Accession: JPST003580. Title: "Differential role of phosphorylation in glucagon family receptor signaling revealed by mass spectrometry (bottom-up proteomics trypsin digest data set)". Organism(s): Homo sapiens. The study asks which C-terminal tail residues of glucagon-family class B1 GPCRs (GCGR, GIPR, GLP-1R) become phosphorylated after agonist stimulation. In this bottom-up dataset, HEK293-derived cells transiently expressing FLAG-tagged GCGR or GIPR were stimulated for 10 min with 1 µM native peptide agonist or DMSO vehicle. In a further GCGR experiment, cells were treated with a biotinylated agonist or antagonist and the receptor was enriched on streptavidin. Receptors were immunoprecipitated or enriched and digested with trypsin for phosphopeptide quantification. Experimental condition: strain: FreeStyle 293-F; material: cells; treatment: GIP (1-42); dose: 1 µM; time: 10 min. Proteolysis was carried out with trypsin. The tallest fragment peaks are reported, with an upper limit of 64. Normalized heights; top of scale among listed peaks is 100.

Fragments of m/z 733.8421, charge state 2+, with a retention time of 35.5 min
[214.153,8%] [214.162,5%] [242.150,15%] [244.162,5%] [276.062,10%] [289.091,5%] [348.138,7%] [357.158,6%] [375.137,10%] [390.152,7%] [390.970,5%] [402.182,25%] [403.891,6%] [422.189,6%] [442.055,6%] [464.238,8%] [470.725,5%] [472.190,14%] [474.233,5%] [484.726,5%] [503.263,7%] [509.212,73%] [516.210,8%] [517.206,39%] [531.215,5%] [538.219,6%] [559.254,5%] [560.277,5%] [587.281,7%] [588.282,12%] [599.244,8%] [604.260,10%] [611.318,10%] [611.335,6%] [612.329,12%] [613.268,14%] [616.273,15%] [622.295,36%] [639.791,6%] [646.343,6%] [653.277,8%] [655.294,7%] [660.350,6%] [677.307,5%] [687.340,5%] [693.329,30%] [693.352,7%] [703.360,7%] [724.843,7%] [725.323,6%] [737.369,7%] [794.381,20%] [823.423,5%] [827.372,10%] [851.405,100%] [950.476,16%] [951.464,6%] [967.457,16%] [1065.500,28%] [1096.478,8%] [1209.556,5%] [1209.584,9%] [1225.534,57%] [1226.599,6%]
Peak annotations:
422.189 y3
509.212 y4
622.295 y5
693.329 y6
794.381 y7
851.405 y8
950.476 y9
1065.500 y10
1225.534 y11
613.268 y11^2
242.150 b2
402.182 b3
517.206 b4
616.273 b5
604.260 y11-18^2
655.294 b6-18
827.372 b8-18
214.153 a2
588.282 a5
724.843 precursor-18^2
725.323 precursor-17^2
276.062 int C[Carbamidomethyl]D
Top candidate: [Carbamidomethyl]-ALC[Carbamidomethyl]DVGTAISC[Carbamidomethyl]SR 70%
Measured neutral mass: 1465.670 Da